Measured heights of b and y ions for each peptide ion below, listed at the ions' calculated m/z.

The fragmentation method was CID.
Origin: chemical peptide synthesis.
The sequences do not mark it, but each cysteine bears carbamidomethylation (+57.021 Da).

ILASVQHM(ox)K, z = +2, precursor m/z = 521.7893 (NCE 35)
147.113	1	y1
227.175	29	b2
280.136	1	y4^2+
294.148	14	y2
298.213	8	b3
329.671	2	y5^2+
373.187	8	y6^2+
375.219	1	b7^2+
385.245	4	b4
408.705	87	y7^2+
431.207	14	y3
465.247	37	y8^2+
484.313	4	b5
559.266	15	y4
612.372	3	b6
658.334	13	y5
745.366	39	y6
749.430	14	b7
816.403	100	y7
896.466	5	b8
929.487	4	y8

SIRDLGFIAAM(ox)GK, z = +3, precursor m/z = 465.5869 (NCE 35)
147.113	1	y1
176.088	1	y3^2+
201.123	2	b2
204.134	1	y2
211.607	1	y4^2+
247.126	6	y5^2+
293.171	1	b5^2+
303.668	31	y6^2+
321.682	1	b6^2+
351.170	4	y3
357.224	1	b3
377.202	6	y7^2+
395.216	21	b7^2+
405.713	4	y8^2+
422.207	37	y4
451.758	56	b8^2+
472.251	1	b4
487.277	29	b9^2+
493.244	100	y5
519.768	1	y10^2+
522.795	2	b10^2+
585.336	2	b5
596.313	2	b11^2+
597.819	3	y11^2+
606.328	20	y6
624.824	1	b12^2+
642.357	8	b6
654.361	1	y12^2+
753.396	1	y7
789.425	39	b7
810.418	1	y8
902.509	3	b8
973.547	1	b9
1044.584	1	b10

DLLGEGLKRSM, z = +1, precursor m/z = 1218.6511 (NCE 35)
342.202	1	b3
393.191	1	y3
399.224	1	b4
521.286	1	y4
528.266	1	b5
585.288	1	b6
634.370	1	y5
691.392	22	y6
698.372	1	b7
820.435	1	y7
826.467	1	b8
877.456	2	y8
982.568	7	b9
990.540	4	y9
1069.600	4	b10
1103.624	100	y10

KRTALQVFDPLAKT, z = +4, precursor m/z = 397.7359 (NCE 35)
120.066	3	y1
129.422	2	b3^3+
143.105	1	b2^2+
160.102	1	y3^2+
216.644	1	y4^2+
229.148	1	b4^2+
233.482	1	b6^3+
248.160	1	y2
265.171	42	y5^2+
266.505	4	b7^3+
285.203	3	b2
315.527	4	b8^3+
319.198	52	y3
322.684	5	y6^2+
349.719	3	b6^2+
353.870	10	b9^3+
386.221	14	b10^3+
386.251	14	b3
399.253	2	b7^2+
423.915	9	b11^3+
432.282	9	y4
445.753	1	y8^2+
447.594	1	b12^3+
457.288	1	b4
472.787	13	b8^2+
487.280	1	y13^3+
490.293	1	b13^3+
529.334	15	y5
530.301	59	b9^2+
566.324	1	y10^2+
570.372	1	b5
578.827	100	b10^2+
601.843	1	y11^2+
635.369	2	b11^2+
644.361	4	y6
652.366	1	y12^2+
670.888	1	b12^2+
698.431	1	b6
791.430	1	y7
797.499	1	b7
944.568	1	b8

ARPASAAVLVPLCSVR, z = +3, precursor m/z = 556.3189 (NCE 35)
175.119	1	y1
181.113	1	y3^2+
228.146	1	b2
242.137	1	b5^2+
261.129	1	y4^2+
274.187	1	y2
313.174	1	b7^2+
317.671	1	y5^2+
361.219	1	y3
362.709	9	b8^2+
366.197	21	y6^2+
396.235	1	b4
415.731	6	y7^2+
419.251	50	b9^2+
468.785	100	b10^2+
472.273	5	y8^2+
483.267	2	b5
517.311	3	b11^2+
521.250	3	y4
573.853	2	b12^2+
592.845	1	y11^2+
625.342	4	b7
634.334	1	y5
636.361	1	y12^2+
653.869	3	b13^2+
697.385	5	b14^2+
720.406	2	y14^2+
724.410	8	b8
731.387	85	y6
746.919	4	b15^2+
830.455	11	y7
837.494	9	b9
936.562	8	b10
943.539	2	y8
1042.608	1	y9